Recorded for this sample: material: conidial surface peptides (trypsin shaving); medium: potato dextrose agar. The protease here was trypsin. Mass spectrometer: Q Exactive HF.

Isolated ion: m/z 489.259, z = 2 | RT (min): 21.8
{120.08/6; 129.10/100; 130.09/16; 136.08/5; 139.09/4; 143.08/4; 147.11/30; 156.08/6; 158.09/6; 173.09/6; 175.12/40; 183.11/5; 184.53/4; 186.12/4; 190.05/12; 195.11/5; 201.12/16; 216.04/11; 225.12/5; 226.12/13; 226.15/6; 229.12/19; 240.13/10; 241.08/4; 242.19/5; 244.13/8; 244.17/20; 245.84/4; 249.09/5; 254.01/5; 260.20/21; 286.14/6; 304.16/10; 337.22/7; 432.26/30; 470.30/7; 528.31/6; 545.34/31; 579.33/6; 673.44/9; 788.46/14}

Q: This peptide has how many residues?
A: 7 residues.

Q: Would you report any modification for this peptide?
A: Yes. Modification(s): acetylation on the N-terminus and oxidation on M1.

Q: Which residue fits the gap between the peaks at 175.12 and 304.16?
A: The spacing comes out at 129.04. That corresponds to glutamate (E), residue mass 129.04.

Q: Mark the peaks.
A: 175.12 = y1; 304.16 = y2; 432.26 = y3; 545.34 = y4; 673.44 = y5; 337.22 = y5 2+; 788.46 = y6; 190.05 = b1; 158.09 = y1-NH3; 528.31 = y4-NH3

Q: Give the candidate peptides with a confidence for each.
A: (ac)-M(ox)DKIKER
Posterior probability: 99%

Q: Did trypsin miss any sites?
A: Yes; the enzyme missed 2, after K3 and K5.

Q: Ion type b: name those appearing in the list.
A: b1.

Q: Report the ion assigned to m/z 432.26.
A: Identity of m/z 432.26: y3 - the last 3 residues (KER), charge 1+.

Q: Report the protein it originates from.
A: Fungal specific transcription factor domain family protein (ABL_09482, A0A124BYW3, Aspergillus niger), residues 1 to 7 (not unique: other genes encoding it, 2).